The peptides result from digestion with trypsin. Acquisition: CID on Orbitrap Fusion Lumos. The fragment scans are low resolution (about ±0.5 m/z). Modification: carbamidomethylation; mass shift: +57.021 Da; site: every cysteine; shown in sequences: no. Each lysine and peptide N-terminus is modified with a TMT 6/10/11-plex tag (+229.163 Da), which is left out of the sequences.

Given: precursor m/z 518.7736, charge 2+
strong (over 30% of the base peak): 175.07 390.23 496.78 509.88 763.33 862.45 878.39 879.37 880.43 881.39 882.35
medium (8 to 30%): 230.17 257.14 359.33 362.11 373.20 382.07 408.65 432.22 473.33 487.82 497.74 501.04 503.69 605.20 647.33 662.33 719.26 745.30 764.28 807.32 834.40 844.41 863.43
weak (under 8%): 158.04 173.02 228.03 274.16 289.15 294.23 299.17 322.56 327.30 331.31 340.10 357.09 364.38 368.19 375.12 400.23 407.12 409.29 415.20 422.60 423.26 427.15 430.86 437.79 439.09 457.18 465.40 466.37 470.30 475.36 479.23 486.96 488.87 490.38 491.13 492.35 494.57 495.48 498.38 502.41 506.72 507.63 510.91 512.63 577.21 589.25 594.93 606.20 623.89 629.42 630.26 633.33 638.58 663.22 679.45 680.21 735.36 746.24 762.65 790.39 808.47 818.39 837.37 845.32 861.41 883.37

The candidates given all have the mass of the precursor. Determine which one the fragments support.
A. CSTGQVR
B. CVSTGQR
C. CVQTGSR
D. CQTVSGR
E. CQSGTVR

E, that is, CQSGTVR. The b and y ion matches total 7 for A, 6 for B, 6 for C, 4 for D and 10 for E.

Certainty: fairly high, 90%
Assigned peaks:
* 175.07 = y1 +R
* 274.16 = y2 +V
* 432.22 = y4 +GT
* 647.33 = y6 +QS
* 390.23 = b1 +C
* 605.20 = b3 +QS
* 662.33 = b4 +G
* 763.33 = b5 +T
* 862.45 = b6 +V
* 158.04 = y1-NH3
* 257.14 = y2-NH3
* 415.20 = y4-NH3
* 629.42 = y6-H2O
* 630.26 = y6-NH3
* 745.30 = b5-H2O
* 844.41 = b6-H2O
* 362.11 = a1
* 577.21 = a3
* 735.36 = a5
* 834.40 = a6
* 509.88 = p-H2O²⁺
* 606.20 = b3 iso1
* 663.22 = b4 iso1
* 764.28 = b5 iso1
* 863.43 = b6 iso1